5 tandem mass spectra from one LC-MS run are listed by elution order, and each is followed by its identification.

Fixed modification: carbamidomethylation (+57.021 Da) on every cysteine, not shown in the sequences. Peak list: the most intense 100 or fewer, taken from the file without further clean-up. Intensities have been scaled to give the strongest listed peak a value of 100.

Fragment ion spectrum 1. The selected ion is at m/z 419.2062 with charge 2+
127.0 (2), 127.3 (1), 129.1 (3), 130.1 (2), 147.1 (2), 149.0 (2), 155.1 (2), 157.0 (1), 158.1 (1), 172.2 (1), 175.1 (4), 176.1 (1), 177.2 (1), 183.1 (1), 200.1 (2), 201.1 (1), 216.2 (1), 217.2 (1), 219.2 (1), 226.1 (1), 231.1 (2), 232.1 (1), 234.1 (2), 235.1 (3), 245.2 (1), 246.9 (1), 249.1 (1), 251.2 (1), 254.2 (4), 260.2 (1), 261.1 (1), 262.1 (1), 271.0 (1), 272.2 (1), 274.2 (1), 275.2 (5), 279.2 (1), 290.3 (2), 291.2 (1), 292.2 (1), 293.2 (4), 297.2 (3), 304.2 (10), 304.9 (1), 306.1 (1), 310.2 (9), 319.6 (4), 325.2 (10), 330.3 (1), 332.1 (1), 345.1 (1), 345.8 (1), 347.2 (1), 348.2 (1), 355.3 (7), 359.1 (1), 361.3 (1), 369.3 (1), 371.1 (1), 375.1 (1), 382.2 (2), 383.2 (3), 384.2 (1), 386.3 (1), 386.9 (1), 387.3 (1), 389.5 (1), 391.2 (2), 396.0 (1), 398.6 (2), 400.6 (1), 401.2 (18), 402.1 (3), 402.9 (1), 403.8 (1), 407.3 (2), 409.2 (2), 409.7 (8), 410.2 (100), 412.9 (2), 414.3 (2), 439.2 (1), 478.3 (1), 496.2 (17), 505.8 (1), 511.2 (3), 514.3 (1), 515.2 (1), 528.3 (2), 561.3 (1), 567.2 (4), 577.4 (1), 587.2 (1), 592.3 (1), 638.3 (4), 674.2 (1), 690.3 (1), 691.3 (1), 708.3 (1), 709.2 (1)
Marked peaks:
y1 +K: 147.1
y2 +Y: 310.2
y4 +GE: 496.2
y5 +A: 567.2
y6 +A: 638.3
y6++: 319.6
y7++ +A: 355.3
y1-H2O: 129.1
y2-NH3: 293.2
b3-NH3: 254.2
b4-NH3: 325.2
b5-NH3: 382.2
b6-NH3: 511.2
parent-H2O++: 410.2
Best match: QAAAGEYK
Match confidence: 0.99
Chemical formula: C36H56N10O13 | Explained intensity: 54% | Taxon: Prymnesium parvum | Residues the ladder does not order: G5-E6

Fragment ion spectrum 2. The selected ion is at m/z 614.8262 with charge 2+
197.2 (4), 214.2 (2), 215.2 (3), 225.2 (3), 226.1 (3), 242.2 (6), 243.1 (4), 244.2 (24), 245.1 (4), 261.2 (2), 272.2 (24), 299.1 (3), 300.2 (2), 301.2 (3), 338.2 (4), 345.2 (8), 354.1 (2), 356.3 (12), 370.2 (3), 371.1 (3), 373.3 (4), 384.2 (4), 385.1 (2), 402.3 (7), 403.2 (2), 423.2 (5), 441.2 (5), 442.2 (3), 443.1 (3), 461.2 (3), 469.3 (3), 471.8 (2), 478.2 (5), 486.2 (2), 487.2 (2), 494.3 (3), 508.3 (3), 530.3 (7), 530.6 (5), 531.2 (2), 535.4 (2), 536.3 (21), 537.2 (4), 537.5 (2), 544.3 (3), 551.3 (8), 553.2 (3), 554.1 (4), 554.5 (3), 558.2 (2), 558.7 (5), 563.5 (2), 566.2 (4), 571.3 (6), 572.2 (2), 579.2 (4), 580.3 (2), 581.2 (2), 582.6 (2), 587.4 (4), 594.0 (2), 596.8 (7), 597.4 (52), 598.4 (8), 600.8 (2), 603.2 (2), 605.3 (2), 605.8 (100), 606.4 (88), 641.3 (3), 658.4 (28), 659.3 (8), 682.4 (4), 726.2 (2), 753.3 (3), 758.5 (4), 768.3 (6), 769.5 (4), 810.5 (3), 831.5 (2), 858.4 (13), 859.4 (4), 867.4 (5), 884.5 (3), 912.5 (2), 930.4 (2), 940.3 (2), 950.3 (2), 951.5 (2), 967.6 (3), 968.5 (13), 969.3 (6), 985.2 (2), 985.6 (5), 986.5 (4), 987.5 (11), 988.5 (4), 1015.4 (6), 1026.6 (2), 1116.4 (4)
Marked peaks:
y2 +PK: 244.2
y3 +T: 345.2
y4 +G: 402.3
y5 +Q: 530.3
y6 +Q: 658.4
y8 +SI: 858.4
y9 +E: 987.5
y10++ +L: 551.3
b2 +QL: 242.2
b5 +ESI: 571.3
b8 +QQG: 884.5
y4-H2O: 384.2
y6-NH3: 641.3
b2-NH3: 225.2
b3-NH3: 354.1
b4-NH3: 441.2
b6-NH3: 682.4
b7-NH3: 810.5
b8-NH3: 867.4
b9-NH3: 968.5
a2: 214.2
parent-H2O++: 605.8
y4 13C: 403.2
b5 13C: 572.2
y6 13C: 659.3
y8 13C: 859.4
b9-NH3 13C: 969.3
y9 13C: 988.5
Best match: QLESIQQGTPK
Match confidence: 0.99
Chemical formula: C52H89N15O19 | Explained intensity: 41% | Taxon: Prymnesium parvum | Residues the ladder does not order: S4-I5, P10-K11

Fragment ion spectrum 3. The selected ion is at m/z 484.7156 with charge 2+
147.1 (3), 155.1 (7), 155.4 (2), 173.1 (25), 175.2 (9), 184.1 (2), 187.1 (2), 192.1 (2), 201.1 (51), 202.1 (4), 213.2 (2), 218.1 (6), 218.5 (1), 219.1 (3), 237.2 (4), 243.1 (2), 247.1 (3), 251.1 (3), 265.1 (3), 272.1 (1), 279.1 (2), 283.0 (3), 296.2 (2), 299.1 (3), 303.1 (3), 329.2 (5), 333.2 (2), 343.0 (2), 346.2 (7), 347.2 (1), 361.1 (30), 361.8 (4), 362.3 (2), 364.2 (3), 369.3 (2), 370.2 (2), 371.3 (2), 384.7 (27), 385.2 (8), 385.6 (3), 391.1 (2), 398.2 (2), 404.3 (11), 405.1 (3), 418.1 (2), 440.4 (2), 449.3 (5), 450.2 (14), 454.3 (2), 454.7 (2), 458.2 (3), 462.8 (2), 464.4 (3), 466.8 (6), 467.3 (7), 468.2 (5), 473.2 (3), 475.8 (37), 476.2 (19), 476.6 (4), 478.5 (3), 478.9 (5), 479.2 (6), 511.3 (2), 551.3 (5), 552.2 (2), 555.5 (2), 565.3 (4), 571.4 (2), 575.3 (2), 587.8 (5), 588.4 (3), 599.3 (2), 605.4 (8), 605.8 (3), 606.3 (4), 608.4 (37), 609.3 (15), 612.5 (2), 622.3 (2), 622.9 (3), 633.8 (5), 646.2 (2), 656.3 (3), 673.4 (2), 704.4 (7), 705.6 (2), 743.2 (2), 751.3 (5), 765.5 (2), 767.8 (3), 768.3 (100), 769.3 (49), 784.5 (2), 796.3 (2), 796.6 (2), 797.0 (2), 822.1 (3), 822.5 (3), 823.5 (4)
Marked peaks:
y1 +K: 147.1
y2 +A: 218.1
y3 +W: 404.3
y4 +F: 551.3
y5 +G: 608.4
y6 +C: 768.3
y6++: 384.7
b2 +AE: 201.1
b3 +C: 361.1
b5 +GF: 565.3
b3-H2O: 343.0
a2: 173.1
parent-H2O++: 475.8
y4 13C: 552.2
y5 13C: 609.3
y6 13C: 769.3
Best match: AECGFWAK
Match confidence: 0.99
Chemical formula: C44H61N11O12S | Explained intensity: 58% | Taxon: Prymnesium parvum | Residues the ladder does not order: A1-E2

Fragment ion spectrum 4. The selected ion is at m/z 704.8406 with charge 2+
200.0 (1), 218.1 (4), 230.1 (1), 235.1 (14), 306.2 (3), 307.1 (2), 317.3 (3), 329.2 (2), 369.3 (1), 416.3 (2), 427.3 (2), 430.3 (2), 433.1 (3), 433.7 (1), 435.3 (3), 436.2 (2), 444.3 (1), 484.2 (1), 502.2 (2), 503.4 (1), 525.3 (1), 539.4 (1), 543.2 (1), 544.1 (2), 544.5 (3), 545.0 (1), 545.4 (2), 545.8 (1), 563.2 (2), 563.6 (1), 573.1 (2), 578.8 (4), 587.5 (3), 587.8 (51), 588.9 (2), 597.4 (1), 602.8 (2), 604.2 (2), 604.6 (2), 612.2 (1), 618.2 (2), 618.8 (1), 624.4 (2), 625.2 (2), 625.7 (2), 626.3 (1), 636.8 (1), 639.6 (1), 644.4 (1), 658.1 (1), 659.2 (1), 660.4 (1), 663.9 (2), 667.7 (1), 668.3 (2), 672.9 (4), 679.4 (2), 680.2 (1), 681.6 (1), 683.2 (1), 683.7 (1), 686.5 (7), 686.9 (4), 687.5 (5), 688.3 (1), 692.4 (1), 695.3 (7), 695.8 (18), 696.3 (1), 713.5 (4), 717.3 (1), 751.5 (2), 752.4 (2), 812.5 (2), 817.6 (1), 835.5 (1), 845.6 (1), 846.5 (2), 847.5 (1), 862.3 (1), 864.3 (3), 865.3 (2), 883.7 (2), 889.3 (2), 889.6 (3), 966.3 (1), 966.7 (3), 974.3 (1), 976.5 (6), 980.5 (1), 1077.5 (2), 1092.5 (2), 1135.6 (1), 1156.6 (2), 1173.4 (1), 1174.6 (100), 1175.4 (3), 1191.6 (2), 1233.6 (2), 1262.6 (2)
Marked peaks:
y2 +AK: 218.1
y3 +V: 317.3
y9: 976.5
y11 +PT: 1174.6
y11++: 587.8
b2 +SM(+15.99): 235.1
b4 +PT: 433.1
b8: 864.3
b11 +DLV: 1191.6
y11-H2O: 1156.6
y11-H2O++: 578.8
parent-H2O++: 695.8
b8 13C: 865.3
Best match: SM(+15.99)PTSCALDLVAK
Match confidence: 0.99
Chemical formula: C58H101N15O21S2 | Explained intensity: 57% | Taxon: Prymnesium parvum | Residues the ladder does not order: S1-M2, P3-T4, S5-L8, D9-L10, A12-K13

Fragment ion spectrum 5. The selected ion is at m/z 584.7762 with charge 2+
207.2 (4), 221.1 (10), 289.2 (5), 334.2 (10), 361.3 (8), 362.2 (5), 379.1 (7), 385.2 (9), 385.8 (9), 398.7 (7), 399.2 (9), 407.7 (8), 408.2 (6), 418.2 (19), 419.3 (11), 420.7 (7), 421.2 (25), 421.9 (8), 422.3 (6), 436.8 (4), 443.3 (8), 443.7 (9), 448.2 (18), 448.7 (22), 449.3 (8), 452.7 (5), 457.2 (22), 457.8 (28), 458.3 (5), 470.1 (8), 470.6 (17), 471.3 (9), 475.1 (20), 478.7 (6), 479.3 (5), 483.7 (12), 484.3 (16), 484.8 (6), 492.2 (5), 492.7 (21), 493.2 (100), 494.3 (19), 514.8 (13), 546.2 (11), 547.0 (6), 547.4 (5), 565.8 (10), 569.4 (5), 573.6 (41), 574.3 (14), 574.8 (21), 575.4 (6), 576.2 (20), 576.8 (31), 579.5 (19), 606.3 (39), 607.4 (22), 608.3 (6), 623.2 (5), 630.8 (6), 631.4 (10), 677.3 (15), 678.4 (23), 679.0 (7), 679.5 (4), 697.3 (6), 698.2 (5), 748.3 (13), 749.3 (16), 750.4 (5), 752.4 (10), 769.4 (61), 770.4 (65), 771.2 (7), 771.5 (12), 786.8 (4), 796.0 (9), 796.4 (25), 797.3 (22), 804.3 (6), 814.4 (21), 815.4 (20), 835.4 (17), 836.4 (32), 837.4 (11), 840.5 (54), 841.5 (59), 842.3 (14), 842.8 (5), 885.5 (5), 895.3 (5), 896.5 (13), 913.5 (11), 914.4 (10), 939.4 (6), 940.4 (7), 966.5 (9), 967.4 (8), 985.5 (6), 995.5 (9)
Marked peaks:
y2 +WR: 361.3
y3 +G: 418.2
y4 +Q: 546.2
y5 +M: 677.3
y6 +A: 748.3
y7 +S: 835.4
b2 +YG: 221.1
b3 +L: 334.2
b4 +S: 421.2
b5 +A: 492.2
b6 +M: 623.2
parent-NH3++: 576.8
Best match: YGLSAMQGWR
Match confidence: 0.90
Chemical formula: C52H77N15O14S | Explained intensity: 12% | Taxon: Prymnesium parvum | Residues the ladder does not order: Y1-G2, W9-R10

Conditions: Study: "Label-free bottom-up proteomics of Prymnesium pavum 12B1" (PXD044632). Material from Prymnesium parvum was analysed. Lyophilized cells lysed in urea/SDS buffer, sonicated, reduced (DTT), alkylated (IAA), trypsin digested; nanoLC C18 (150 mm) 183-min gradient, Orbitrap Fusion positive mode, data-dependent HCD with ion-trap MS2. Experimental condition: strain: 12B1; material: lyophilized cell pellet; extract: tryptic peptides (urea/SDS lysate). Enzyme used for proteolysis: trypsin. Fragmentation: CID; instrument: Orbitrap Fusion. Fragment masses are of low resolution, good to about 0.5 m/z.